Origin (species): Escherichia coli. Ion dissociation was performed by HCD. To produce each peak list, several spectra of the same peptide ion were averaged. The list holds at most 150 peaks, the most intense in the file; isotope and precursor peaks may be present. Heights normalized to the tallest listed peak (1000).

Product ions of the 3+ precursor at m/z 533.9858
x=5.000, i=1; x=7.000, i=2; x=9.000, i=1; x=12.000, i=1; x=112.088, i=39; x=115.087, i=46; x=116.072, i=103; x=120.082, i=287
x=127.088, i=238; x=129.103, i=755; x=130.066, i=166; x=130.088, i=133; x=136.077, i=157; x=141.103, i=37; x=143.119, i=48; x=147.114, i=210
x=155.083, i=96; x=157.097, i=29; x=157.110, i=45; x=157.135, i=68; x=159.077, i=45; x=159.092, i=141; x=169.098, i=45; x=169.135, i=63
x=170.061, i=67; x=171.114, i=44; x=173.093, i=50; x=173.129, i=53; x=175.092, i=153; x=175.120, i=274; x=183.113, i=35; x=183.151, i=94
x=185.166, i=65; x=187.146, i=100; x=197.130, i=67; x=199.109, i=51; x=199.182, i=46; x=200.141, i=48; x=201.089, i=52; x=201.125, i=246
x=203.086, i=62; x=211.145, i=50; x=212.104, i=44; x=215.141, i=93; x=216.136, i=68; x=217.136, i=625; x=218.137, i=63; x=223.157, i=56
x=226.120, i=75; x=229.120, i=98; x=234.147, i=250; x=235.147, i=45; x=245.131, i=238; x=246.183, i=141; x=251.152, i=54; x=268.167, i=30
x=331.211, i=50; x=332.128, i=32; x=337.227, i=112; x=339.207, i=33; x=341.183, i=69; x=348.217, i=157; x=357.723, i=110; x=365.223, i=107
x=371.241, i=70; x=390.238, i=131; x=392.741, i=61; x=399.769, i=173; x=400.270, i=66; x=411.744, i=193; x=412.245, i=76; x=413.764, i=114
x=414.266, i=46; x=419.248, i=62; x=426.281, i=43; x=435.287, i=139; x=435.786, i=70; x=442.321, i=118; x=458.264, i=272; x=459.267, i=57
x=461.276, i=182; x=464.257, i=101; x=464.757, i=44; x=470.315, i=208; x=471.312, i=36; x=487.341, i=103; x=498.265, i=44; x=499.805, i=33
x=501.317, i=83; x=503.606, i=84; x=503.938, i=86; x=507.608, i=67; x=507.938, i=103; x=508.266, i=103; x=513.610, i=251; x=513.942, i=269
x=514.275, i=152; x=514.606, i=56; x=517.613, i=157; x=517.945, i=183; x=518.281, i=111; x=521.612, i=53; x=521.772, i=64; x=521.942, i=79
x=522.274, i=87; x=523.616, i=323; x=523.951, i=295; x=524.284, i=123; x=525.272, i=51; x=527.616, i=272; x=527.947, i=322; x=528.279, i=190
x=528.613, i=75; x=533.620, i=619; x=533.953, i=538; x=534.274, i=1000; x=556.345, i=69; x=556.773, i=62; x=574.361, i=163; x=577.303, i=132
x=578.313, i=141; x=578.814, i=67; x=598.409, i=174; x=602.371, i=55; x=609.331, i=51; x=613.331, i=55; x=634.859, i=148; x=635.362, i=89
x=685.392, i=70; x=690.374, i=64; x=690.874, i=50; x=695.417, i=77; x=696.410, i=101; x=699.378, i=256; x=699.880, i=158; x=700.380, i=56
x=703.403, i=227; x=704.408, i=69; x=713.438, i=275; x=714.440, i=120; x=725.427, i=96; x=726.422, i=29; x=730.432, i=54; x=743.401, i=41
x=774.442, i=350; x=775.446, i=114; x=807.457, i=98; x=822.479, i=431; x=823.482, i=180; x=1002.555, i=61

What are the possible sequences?
RVTIKDIAELAGVSK
Posterior probability: 0.99

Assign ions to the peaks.
y1 at 147.11, y2 at 234.15, y4 at 390.24, y5 at 461.28, y6 at 574.36, y7 at 703.40, y8 at 774.44, y10 at 1002.56, b4 at 470.32, b5 at 598.41, b6 at 713.44, b7^2+ at 413.76, y1-H2O at 129.10, y1-NH3 at 130.09, y2-H2O at 216.14, y6-H2O at 556.35, y7-H2O at 685.39, b2-NH3^2+ at 120.08, b6-NH3 at 696.41, b6-H2O^2+ at 348.22, a4 at 442.32, int. TIKD at 458.26, immonium R-NH3 at 112.09, y2 M+1 at 235.15, b7^2+ M+1 at 414.27, int. TIKD M+1 at 459.27, b4 M+1 at 471.31, y7 M+1 at 704.41, b6 M+1 at 714.44, y8 M+1 at 775.45

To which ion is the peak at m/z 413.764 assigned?
The annotation at m/z 413.764 is b7^2+, which stands for the first 7 residues (RVTIKDI), charge 2+.

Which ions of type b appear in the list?
b4, b5, b6 and b7.

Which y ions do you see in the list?
y1, y2, y4, y5, y6, y7, y8 and y10.